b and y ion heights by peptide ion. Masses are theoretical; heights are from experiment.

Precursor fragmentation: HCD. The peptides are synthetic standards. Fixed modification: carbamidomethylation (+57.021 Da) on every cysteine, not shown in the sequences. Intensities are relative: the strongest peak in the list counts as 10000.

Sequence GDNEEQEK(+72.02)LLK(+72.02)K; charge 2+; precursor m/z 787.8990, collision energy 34
147.113	6685 (y1)
173.056	1012 (b2)
287.099	1094 (b3)
347.229	10000 (y2)
416.141	1896 (b4)
460.313	5854 (y3)
573.397	3337 (y4)
773.513	1871 (y5)
902.556	3486 (y6)
1030.614	3567 (y7)
1159.657	2520 (y8)

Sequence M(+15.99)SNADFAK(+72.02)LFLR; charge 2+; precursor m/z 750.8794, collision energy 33
175.119	2913 (y1)
235.075	5835 (b2)
288.203	1969 (y2)
349.118	2861 (b3)
420.155	1504 (b4)
435.271	3813 (y3)
535.182	832 (b5)
548.355	4358 (y4)
682.250	239 (b6)
748.472	5200 (y5)
753.287	149 (b7)
819.509	7759 (y6)
953.403	118 (b8)
966.577	9521 (y7)
1081.604	10000 (y8)
1152.641	7285 (y9)
1266.684	4980 (y10)
1353.716	2358 (y11)

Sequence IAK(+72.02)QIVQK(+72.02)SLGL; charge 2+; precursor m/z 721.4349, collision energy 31
132.102	4470 (y1)
185.128	4280 (b2)
189.123	8833 (y2)
302.207	3298 (y3)
359.211	194 (y6(2+))
363.231	262 (b6(2+))
385.245	6768 (b3)
389.239	1558 (y4)
427.261	1203 (b7(2+))
465.287	2773 (y8(2+))
513.303	10000 (b4)
527.319	4065 (b8(2+))
589.356	2185 (y5)
626.387	7227 (b5)
717.414	2441 (y6)
725.456	6392 (b6)
853.514	3564 (b7)
1053.630	1886 (b8)
1140.662	772 (b9)
1310.768	262 (b11)

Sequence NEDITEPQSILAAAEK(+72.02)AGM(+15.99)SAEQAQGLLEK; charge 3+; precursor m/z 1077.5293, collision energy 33
147.113	5737 (y1)
244.093	9448 (b2)
359.120	10000 (b3)
389.239	4688 (y3)
472.204	3181 (b4)
559.345	6582 (y5)
687.404	1993 (y6)
758.441	5400 (y7)
886.499	2346 (y8)
1015.542	3689 (y9)
1173.611	3899 (y11)
1377.668	3708 (y13)
1448.705	3484 (y14)

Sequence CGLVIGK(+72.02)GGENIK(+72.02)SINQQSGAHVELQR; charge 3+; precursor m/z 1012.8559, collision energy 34
175.119	10000 (y1)
303.178	1444 (y2)
416.262	4265 (y3)
545.304	4841 (y4)
644.373	3953 (y5)
781.432	4387 (y6)
909.490	5605 (y8)
956.993	1351 (b17(2+))
996.522	8638 (y9)
997.524	3496 (y17(2+))
1124.581	4370 (y10)
1247.636	2751 (y22(2+))
1252.639	5044 (y11)
1366.682	8501 (y12)
1479.766	3169 (y13)
1566.798	8433 (y14)
1766.914	3452 (y15)

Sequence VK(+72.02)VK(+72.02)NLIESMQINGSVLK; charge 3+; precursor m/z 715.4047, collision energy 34
147.113	1642 (y1)
260.197	1735 (y2)
300.192	4348 (b2)
357.213	10000 (b5(2+))
399.260	854 (b3)
413.755	2976 (b6(2+))
470.297	2346 (b7(2+))
503.319	1292 (y5)
599.376	848 (b4)
617.362	3840 (y6)
713.419	3982 (b5)
730.446	3669 (y7)
826.503	5381 (b6)
858.504	3193 (y8)
939.587	709 (b7)
989.545	868 (y9)
1076.577	2051 (y10)
1205.620	2771 (y11)
1318.703	742 (y12)

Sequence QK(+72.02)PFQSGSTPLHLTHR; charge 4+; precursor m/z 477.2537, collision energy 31
175.119	6611 (y1)
207.116	700 (y3(2+))
213.621	430 (b3(2+))
263.658	897 (y4(2+))
287.155	1686 (b4(2+))
291.840	682 (y7(3+))
329.182	8271 (b2)
332.188	4495 (y5(2+))
351.184	1114 (b5(2+))
388.730	1173 (y6(2+))
394.701	90 (b6(2+))
413.226	2837 (y3)
426.235	5317 (b3)
437.256	10000 (y7(2+))
445.237	41 (y12(3+))
466.727	376 (b8(2+))
487.780	3293 (y8(2+))
526.310	5381 (y4)
531.296	2463 (y9(2+))
559.807	3892 (y10(2+))
573.303	5386 (b4)
593.316	665 (y15(3+))
603.323	9932 (y11(2+))
622.320	765 (b11(2+))
701.362	1418 (b5)
776.453	1631 (y6)
788.394	29 (b6)
789.413	139 (y14(2+))
845.415	290 (b7)
873.505	3889 (y7)
974.553	639 (y8)
1118.607	32 (y10)

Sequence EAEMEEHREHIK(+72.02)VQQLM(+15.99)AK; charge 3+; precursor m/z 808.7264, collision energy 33
147.113	8086 (y1)
201.087	6309 (b2)
218.150	8145 (y2)
330.130	6748 (b3)
365.185	4397 (y3)
478.269	1682 (y4)
517.289	1649 (y8(2+))
573.831	1075 (y9(2+))
606.328	1692 (y5)
639.762	10000 (b10(2+))
696.304	3291 (b11(2+))
734.387	3262 (y6)
796.362	6836 (b12(2+))
833.455	4031 (y7)
845.896	5176 (b13(2+))
853.462	4597 (y13(2+))
909.926	8696 (b14(2+))
917.983	3660 (y14(2+))
973.955	5933 (b15(2+))
982.505	5176 (y15(2+))
1030.497	4883 (b16(2+))
1033.571	4480 (y8)
1048.025	2703 (y16(2+))
1112.546	2195 (y17(2+))
1139.533	1263 (b18(2+))
1141.458	3115 (b9)
1146.655	1815 (y9)
1278.517	3572 (b10)
1391.601	2671 (b11)

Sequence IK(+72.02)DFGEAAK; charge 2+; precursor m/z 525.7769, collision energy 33
147.113	6353 (y1)
218.150	867 (y2)
289.187	1040 (y3)
314.207	1477 (b2)
369.177	361 (y7(2+))
417.206	2974 (b7(2+))
429.234	705 (b3)
469.235	3555 (y8(2+))
475.251	1001 (y5)
622.320	2717 (y6)
737.346	6973 (y7)
833.404	859 (b7)
937.463	10000 (y8)